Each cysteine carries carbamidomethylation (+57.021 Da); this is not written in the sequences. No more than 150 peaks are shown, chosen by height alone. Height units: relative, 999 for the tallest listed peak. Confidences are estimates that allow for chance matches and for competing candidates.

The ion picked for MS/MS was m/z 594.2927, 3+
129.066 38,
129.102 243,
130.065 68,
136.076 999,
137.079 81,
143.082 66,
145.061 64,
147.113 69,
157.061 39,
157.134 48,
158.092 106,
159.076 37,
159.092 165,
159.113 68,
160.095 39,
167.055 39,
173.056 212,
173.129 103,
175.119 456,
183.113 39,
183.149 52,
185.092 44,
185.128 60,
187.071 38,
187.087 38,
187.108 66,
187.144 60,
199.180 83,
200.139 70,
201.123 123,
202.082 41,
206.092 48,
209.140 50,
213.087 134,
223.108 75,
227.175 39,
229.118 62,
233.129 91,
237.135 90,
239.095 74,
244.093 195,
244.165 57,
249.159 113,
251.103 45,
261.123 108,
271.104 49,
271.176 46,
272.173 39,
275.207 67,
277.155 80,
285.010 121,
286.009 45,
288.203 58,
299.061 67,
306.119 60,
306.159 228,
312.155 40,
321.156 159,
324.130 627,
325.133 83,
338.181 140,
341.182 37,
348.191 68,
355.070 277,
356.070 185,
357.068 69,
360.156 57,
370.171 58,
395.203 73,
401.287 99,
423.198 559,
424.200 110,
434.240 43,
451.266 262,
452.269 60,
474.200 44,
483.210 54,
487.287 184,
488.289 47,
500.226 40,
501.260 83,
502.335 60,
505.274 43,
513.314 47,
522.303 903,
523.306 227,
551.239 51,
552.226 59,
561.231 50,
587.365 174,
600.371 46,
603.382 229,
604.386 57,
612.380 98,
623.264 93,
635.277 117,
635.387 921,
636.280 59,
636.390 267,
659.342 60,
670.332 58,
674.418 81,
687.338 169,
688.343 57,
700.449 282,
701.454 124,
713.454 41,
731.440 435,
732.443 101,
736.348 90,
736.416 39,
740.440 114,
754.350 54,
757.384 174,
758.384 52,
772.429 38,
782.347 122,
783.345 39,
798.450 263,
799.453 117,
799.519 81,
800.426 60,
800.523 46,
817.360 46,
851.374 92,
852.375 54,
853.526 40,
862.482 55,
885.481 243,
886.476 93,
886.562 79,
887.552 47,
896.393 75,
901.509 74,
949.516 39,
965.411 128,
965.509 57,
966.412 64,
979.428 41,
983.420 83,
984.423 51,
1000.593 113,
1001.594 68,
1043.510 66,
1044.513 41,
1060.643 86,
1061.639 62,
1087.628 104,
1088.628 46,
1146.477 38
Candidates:
* DAHVPDFNSYLALYR (very high, 99%)
Mods: none | Calculated monoisotopic mass: 1779.8580 Da | Intensity explained: 51% | Bond coverage: 12 of 14 | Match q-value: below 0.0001 | Source protein: Acetyl-coenzyme A synthetase, cytoplasmic (acss2l, A0A8C4IUQ1) | Location: 26-40
Ion assignments: 136.076: imm(Y), 137.079: imm(Y) isotope, 157.134: int LA-CO, 158.092: y1-NH3, 159.076: a2, 175.119: y1, 185.092: int PD-CO, 185.128: int LA, 187.071: b2, 202.082: int NS, 209.140: int HV-CO, 213.087: int PD, 223.108: int SY-CO, 237.135: int HV, 249.159: int YL-CO, 251.103: int SY, 277.155: int YL, 306.119: b3-H2O, 312.155: int VPD, 321.156: y2-NH3, 324.130: b3, 325.133: b3 isotope, 338.181: y2, 348.191: int YLA, 360.156: int PDF, 395.203: a4, 423.198: b4, 424.200: b4 isotope, 434.240: y3-NH3, 451.266: y3, 452.269: y3 isotope, 474.200: int PDFN, 483.210: b9-H2O++, 505.274: y4-NH3, 522.303: y4, 523.306: y4 isotope, 561.231: int PDFNS, 635.277: b6, 635.387: y5, 636.280: b6 isotope, 636.390: y5 isotope, 754.350: a7, 782.347: b7, 783.345: b7 isotope, 798.450: y6, 799.453: y6 isotope, 885.481: y7, 896.393: b8, 965.411: b9-H2O, 966.412: b9-H2O isotope, 983.420: b9, 984.423: b9 isotope, 1146.477: b10

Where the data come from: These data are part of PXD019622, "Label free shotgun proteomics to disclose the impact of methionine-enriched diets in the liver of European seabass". The origin of the sample is Dicentrarchus labrax. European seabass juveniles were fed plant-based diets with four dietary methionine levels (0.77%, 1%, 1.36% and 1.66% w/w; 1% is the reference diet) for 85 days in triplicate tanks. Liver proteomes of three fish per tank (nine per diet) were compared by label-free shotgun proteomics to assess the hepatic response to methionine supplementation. Conditions of this sample: material: liver; time: 85 days of feeding. The protease used was trypsin. Which instrument? Q Exactive.